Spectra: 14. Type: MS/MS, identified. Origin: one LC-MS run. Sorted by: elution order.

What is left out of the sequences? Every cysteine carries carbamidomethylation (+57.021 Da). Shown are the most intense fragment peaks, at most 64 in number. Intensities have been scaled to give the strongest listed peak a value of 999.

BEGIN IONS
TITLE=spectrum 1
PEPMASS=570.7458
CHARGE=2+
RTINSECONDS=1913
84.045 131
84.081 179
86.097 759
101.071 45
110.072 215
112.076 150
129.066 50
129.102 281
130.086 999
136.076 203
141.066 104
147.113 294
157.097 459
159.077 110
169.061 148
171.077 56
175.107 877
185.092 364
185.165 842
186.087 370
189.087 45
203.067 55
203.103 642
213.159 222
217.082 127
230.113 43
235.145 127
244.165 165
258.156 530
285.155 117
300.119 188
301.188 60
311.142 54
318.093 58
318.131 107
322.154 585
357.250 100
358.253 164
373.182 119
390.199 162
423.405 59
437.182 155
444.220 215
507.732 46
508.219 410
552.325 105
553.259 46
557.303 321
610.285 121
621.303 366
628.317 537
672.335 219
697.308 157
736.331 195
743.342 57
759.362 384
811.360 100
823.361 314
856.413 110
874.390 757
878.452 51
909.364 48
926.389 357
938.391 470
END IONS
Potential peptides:
- TTDSDLADM[+15.9949]R, 0.99
Modifications: oxidation on M9 | Molecular formula: C43H73N13O21S | Calculated monoisotopic mass: 1139.4765 Da
Peak assignments: 86.10 imm L/I, 175.11 a2, 185.09 b2-H2O, 203.10 b2, 258.16 y2-CH4SO, 300.12 b3-H2O, 318.09 internal-DSD, 318.13 b3, 322.15 y2, 373.18 y3-CH4SO, 437.18 y3, 444.22 y4-CH4SO, 508.22 y4, 557.30 y5-CH4SO, 621.30 y5, 672.34 y6-CH4SO, 736.33 y6, 759.36 y7-CH4SO, 823.36 y7, 874.39 y8-CH4SO, 938.39 y8

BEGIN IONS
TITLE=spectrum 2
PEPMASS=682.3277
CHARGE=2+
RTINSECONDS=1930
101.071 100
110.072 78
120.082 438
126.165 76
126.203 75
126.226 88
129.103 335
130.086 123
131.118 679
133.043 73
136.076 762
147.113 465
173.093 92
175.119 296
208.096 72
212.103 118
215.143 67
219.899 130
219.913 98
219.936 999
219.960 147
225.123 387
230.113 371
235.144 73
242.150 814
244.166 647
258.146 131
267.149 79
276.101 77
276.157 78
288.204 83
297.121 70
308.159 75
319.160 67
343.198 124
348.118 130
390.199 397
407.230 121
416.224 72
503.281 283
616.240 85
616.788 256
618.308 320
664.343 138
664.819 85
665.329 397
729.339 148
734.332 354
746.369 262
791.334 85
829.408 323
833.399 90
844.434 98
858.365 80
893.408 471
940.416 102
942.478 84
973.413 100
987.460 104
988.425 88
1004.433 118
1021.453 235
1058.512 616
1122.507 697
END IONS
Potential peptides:
- IQTQM[+15.9949]QDLNEK, 0.99
Modifications: oxidation on M5 | Molecular formula: C55H94N16O22S | Calculated monoisotopic mass: 1362.6449 Da
Peak assignments: 101.07 imm Q, 129.10 y1-H2O, 130.09 y1-NH3, 147.11 y1, 225.12 b2-NH3, 242.15 b2, 258.15 y2-H2O, 276.16 y2, 343.20 b3, 390.20 y3, 503.28 y4, 616.79 y10-H2O++, 618.31 y5, 729.34 y6-NH3, 746.37 y6, 829.41 y7-CH4SO, 893.41 y7, 1004.43 y8-NH3, 1021.45 y8, 1058.51 y9-CH4SO, 1122.51 y9

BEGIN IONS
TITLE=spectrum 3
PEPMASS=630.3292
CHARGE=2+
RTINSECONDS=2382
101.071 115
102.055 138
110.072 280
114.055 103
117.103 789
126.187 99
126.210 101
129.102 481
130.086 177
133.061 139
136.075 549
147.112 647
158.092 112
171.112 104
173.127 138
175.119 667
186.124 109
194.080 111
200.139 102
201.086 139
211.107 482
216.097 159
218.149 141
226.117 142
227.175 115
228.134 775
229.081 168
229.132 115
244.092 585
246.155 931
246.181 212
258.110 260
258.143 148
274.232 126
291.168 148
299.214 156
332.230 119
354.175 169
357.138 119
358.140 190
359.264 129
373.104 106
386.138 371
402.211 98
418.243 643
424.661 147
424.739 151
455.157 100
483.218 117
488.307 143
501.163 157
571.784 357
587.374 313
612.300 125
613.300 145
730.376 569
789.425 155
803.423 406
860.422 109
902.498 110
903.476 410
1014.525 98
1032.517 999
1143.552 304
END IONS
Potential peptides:
- VQENSDVEIVK, 0.99
Modifications: none | Molecular formula: C53H90N14O21 | Calculated monoisotopic mass: 1258.6405 Da
Peak assignments: 101.07 imm Q, 102.06 imm E, 129.10 y1-H2O, 130.09 y1-NH3, 147.11 y1, 200.14 a2, 211.11 b2-NH3, 228.13 b2, 246.18 y2, 359.26 y3, 488.31 y4, 571.78 y10-H2O++, 587.37 y5, 789.43 y7, 903.48 y8, 1032.52 y9, 1143.55 y10-NH3

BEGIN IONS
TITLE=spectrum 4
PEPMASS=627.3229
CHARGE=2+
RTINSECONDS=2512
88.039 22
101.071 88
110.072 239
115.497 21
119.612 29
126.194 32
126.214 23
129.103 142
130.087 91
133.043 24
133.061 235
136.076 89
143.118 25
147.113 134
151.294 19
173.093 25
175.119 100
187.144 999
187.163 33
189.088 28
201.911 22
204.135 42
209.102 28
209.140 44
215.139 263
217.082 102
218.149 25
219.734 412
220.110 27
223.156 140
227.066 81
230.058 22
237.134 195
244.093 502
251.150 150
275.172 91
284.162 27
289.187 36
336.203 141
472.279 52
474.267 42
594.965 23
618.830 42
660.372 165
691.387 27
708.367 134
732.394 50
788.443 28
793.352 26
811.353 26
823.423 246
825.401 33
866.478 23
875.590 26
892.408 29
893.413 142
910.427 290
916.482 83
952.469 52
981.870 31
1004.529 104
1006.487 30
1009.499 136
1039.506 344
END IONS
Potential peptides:
- TLSEYSVNAAAK, 0.99
Modifications: none | Molecular formula: C54H88N14O20 | Calculated monoisotopic mass: 1252.6299 Da
Peak assignments: 129.10 y1-H2O, 130.09 y1-NH3, 136.08 imm Y, 147.11 y1, 187.14 a2, 215.14 b2, 218.15 y2, 284.16 b3-H2O, 289.19 y3, 474.27 y5, 660.37 y7, 823.42 y8, 952.47 y9, 1039.51 y10
Likely interfering peptide: HLTDDAASVVVK, charge 2, m/z 627.84; its peaks: 251.15 b2, 811.35 b8, 910.43 b9, 1004.53 y10, 1009.50 b10

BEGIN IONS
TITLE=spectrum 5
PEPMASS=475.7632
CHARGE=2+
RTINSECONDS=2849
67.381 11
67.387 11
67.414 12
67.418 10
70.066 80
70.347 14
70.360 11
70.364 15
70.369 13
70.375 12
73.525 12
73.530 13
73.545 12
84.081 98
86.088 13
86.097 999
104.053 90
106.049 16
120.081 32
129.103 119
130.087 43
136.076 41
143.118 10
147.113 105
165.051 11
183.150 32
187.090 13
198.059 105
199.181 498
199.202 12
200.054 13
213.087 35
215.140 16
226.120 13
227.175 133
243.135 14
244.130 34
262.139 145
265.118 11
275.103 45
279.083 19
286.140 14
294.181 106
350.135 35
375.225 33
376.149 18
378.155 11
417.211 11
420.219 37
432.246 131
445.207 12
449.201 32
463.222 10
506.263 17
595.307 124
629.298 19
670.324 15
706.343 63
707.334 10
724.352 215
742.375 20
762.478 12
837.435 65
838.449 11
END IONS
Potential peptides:
- LLEYGLDK, 0.99
Modifications: none | Molecular formula: C44H71N9O14 | Calculated monoisotopic mass: 949.5120 Da
Peak assignments: 84.08 imm K-NH3, 86.10 imm L/I, 129.10 y1-H2O, 130.09 y1-NH3, 136.08 imm Y, 147.11 y1, 199.18 a2, 215.14 internal-LE-CO, 227.18 b2, 243.14 internal-LE, 244.13 y2-H2O, 262.14 y2, 286.14 internal-GLD, 350.14 internal-EYG, 375.23 y3, 432.25 y4, 449.20 internal-YGLD, 463.22 internal-LEYG, 595.31 y5, 706.34 y6-H2O, 724.35 y6, 837.44 y7

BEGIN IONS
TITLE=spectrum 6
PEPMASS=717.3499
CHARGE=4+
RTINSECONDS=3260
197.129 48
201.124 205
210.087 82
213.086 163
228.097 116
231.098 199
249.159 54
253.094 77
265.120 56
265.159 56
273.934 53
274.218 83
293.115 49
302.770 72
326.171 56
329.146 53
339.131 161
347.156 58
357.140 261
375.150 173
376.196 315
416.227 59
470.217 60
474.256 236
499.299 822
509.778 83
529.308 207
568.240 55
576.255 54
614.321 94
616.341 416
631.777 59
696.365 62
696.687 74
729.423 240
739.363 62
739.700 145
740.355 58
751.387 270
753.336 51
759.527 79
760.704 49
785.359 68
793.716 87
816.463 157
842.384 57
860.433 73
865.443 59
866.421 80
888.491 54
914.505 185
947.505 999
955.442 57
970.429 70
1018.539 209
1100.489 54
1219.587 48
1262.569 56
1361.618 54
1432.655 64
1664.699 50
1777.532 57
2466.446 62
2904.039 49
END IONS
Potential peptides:
- GSTEIYEGQTAHFEAQVAPVHDPNLR, 0.90
Modifications: none | Molecular formula: C125H188N36O42 | Calculated monoisotopic mass: 2865.3682 Da
Peak assignments: 197.13 internal-PV, 213.09 internal-DP, 228.10 b3-H2O, 231.10 internal-TE, 253.09 internal-HD, 265.12 internal-YE-CO, 293.12 internal-YE, 329.15 internal-EAQ, 347.16 a4, 357.14 b4-H2O, 375.15 b4, 376.20 y6++, 470.22 b5-H2O, 474.26 y8++, 499.30 y4, 509.78 y9++, 614.32 y5, 696.37 y19+++, 739.36 y20+++, 739.70 y20+++ iso1, 751.39 y6, 793.72 y21+++, 865.44 y15++, 947.51 y8, 1018.54 y9

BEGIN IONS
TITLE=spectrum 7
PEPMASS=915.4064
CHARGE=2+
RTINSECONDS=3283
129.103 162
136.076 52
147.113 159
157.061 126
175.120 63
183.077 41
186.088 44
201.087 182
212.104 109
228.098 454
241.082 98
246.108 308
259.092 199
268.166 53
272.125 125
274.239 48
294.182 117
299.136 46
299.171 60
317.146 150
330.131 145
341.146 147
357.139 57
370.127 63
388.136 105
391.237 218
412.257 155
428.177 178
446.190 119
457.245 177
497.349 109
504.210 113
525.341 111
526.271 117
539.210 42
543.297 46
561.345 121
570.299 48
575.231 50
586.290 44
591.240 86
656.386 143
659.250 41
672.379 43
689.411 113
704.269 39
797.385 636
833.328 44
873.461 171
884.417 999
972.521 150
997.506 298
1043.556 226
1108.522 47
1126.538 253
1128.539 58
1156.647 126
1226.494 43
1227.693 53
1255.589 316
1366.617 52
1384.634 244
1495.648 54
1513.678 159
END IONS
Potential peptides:
- SSAAEEEEISPNEYFK, 0.99
Modifications: none | Molecular formula: C79H116N18O32 | Calculated monoisotopic mass: 1828.8003 Da
Peak assignments: 129.10 y1-H2O, 136.08 imm Y, 147.11 y1, 157.06 b2-H2O, 183.08 internal-AE-H2O, 201.09 internal-AE, 212.10 internal-PN, 228.10 b3-H2O, 241.08 internal-EE-H2O, 246.11 b3, 259.09 internal-EE, 272.13 internal-AAE, 294.18 y2, 299.14 b4-H2O, 317.15 b4, 330.13 internal-AEE, 341.15 internal-PNE, 370.13 internal-EEE-H2O, 388.14 internal-EEE, 428.18 b5-H2O, 446.19 b5, 457.25 y3, 504.21 internal-PNEY, 575.23 b6, 586.29 y4, 704.27 b7, 797.39 y6, 833.33 b8, 884.42 y7, 997.51 y8, 1108.52 y9-H2O, 1126.54 y9, 1255.59 y10, 1366.62 y11-H2O, 1384.63 y11, 1495.65 y12-H2O, 1513.68 y12

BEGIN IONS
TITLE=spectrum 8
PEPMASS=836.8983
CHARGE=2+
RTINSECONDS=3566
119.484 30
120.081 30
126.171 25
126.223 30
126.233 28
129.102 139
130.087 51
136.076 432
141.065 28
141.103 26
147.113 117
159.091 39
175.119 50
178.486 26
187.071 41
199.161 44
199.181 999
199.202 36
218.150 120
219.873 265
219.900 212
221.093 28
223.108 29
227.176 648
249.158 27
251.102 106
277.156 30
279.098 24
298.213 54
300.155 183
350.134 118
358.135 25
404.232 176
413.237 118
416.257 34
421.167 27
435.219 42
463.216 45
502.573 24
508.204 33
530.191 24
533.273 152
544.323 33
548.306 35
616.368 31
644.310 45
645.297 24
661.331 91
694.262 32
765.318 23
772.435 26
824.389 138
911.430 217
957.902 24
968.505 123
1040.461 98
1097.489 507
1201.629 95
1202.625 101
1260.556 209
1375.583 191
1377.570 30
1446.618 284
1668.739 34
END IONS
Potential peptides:
- LLADYGESYQEWAK, 0.99
Modifications: none | Molecular formula: C77H109N17O25 | Calculated monoisotopic mass: 1671.7781 Da
Peak assignments: 129.10 y1-H2O, 130.09 y1-NH3, 136.08 imm Y, 147.11 y1, 159.09 imm W, 187.07 internal-AD, 199.18 a2, 218.15 y2, 221.09 internal-YG, 223.11 internal-SY-CO, 227.18 b2, 251.10 internal-SY, 279.10 internal-DY, 298.21 b3, 300.16 internal-LAD, 350.13 internal-ADY, 404.23 y3, 413.24 b4, 463.22 internal-LADY, 508.20 internal-ESYQ, 533.27 y4, 644.31 y5-NH3, 661.33 y5, 824.39 y6, 911.43 y7, 1040.46 y8, 1097.49 y9, 1260.56 y10, 1375.58 y11, 1446.62 y12

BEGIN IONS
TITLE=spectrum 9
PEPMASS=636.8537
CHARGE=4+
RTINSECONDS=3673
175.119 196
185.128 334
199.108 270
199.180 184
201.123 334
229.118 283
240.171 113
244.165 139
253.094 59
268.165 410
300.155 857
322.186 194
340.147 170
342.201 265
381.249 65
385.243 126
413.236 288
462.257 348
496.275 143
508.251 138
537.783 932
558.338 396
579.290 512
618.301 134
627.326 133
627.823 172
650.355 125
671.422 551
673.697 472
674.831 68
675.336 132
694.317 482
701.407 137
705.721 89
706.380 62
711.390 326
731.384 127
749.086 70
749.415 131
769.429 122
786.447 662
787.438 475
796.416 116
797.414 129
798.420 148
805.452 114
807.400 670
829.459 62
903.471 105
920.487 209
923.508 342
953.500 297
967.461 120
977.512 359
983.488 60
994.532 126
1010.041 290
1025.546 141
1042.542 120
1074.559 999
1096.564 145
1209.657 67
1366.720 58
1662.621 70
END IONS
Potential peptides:
- ALDLILTGRPVGSQEAHDIGLVNR, 0.99
Modifications: none | Molecular formula: C110H186N34O35 | Calculated monoisotopic mass: 2543.3820 Da
Peak assignments: 175.12 y1, 185.13 b2, 201.12 internal-LD-CO, 229.12 internal-LD, 253.09 internal-HD, 300.16 b3, 342.20 internal-LDL, 385.24 a4, 413.24 b4, 462.26 y8++, 558.34 y5, 671.42 y6, 673.70 y19+++, 711.39 y20+++, 749.09 y21+++, 749.42 y21+++ iso1, 769.43 y7-NH3, 786.45 y7, 796.42 y15++, 923.51 y8, 953.50 y18++, 977.51 y9-NH3, 994.53 y9, 1010.04 y19++

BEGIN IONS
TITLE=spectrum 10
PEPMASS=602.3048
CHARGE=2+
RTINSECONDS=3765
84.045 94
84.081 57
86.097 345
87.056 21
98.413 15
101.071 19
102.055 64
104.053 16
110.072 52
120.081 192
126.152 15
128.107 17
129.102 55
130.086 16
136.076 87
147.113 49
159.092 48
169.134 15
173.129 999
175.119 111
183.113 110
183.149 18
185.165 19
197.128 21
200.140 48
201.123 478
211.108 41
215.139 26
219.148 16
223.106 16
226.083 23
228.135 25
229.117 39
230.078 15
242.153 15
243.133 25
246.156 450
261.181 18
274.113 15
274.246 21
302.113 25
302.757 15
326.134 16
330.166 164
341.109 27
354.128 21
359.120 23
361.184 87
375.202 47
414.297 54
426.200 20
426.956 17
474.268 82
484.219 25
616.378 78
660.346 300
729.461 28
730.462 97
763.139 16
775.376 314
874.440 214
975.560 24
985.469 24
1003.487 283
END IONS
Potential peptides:
- SLEVDWLDAR, 0.99
Modifications: none | Molecular formula: C53H82N14O18 | Calculated monoisotopic mass: 1202.5932 Da
Peak assignments: 84.05 imm E-H2O, 86.10 imm L/I, 102.06 imm E, 159.09 imm W, 173.13 a2, 175.12 y1, 183.11 b2-H2O, 201.12 b2, 211.11 internal-EV-H2O, 215.14 internal-LE-CO, 229.12 internal-EV, 243.13 internal-LE, 246.16 y2, 302.11 internal-DW, 330.17 b3, 361.18 y3, 474.27 y4, 660.35 y5, 775.38 y6, 874.44 y7, 985.47 y8-H2O, 1003.49 y8

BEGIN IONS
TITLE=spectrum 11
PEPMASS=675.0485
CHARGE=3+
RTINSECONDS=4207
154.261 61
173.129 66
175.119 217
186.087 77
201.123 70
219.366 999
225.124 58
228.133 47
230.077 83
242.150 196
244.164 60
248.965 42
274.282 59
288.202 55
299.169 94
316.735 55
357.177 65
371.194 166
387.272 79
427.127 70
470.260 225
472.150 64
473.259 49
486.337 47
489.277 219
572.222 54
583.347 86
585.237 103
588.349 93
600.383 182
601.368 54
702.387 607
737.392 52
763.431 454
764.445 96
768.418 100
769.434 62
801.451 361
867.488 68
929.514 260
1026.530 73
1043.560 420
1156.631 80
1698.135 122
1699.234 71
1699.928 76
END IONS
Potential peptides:
- IQEVIGQVLNQVNVNSLR, 0.99
Modifications: none | Molecular formula: C87H151N27O28 | Calculated monoisotopic mass: 2022.1222 Da
Peak assignments: 173.13 internal-SL-CO, 175.12 y1, 186.09 internal-GQ, 201.12 internal-SL, 225.12 b2-NH3, 228.13 internal-QV, 242.15 b2, 288.20 y2, 299.17 internal-IGQ, 357.18 internal-QEV, 371.19 b3, 470.26 b4, 489.28 y4, 583.35 b5, 588.35 y5, 702.39 y6, 768.42 b7, 801.45 y7, 867.49 b8, 929.51 y8, 1026.53 y9-NH3, 1043.56 y9, 1156.63 y10

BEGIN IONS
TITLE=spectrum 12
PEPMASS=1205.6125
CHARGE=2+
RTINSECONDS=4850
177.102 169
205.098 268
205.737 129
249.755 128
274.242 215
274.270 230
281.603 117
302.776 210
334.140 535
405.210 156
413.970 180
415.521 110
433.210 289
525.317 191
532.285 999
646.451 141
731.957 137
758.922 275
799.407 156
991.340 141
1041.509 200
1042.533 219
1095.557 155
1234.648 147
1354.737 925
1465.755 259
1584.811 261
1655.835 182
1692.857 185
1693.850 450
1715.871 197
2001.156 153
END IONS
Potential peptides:
- GFEVVYMTEPIDEYVIQHLK, 0.90
Modifications: none | Molecular formula: C112H168N24O33S | Calculated monoisotopic mass: 2409.1926 Da
Peak assignments: 177.10 a2, 205.10 b2, 334.14 b3, 433.21 b4, 525.32 y4, 532.29 b5, 1354.74 y11, 1465.76 y12-H2O, 1715.87 y14

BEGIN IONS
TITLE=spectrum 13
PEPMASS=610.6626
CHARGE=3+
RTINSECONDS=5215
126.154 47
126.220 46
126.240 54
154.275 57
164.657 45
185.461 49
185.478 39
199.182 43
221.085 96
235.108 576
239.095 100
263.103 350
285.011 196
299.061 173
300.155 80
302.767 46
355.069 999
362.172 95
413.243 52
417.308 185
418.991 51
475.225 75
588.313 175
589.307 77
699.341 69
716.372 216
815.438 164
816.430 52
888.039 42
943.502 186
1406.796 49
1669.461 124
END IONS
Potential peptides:
- DFVLLDAIQVQLENGR, 0.90
Modifications: none | Molecular formula: C81H132N22O26 | Calculated monoisotopic mass: 1828.9683 Da
Peak assignments: 235.11 a2, 263.10 b2, 300.16 internal-LDA, 362.17 b3, 413.24 internal-LLDA, 475.23 y4, 588.31 y5, 699.34 y6-NH3, 716.37 y6, 815.44 y7, 943.50 y8

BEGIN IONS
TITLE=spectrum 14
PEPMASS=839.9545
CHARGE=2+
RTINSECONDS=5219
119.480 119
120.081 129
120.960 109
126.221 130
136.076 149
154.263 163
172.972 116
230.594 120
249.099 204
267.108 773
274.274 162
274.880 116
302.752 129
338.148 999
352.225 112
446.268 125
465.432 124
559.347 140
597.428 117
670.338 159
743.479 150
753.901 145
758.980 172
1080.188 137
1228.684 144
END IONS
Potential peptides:
- [+42.0106]-SHAIDELQAIIADLK, 0.90
Modifications: acetylation on the N-terminus | Molecular formula: C74H123N19O25 | Calculated monoisotopic mass: 1677.8938 Da
Peak assignments: 249.10 b2-H2O, 267.11 b2, 338.15 b3, 446.27 y4, 559.35 y5, 743.48 y7, 1228.68 y11

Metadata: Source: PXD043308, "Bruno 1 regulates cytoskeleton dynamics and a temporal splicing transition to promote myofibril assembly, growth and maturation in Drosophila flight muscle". Organism(s): Drosophila melanogaster. Dissected flight muscle (30 flies per sample) processed with iST kit (trypsin); peptides separated on 25 cm C18 nanoLC column, 100 min gradient; Q Exactive HF, data-dependent top-10 acquisition, label-free. Sample conditions: material: flight muscle. The digesting enzyme was trypsin. MS instrument: Q Exactive HF | fragmentation: HCD.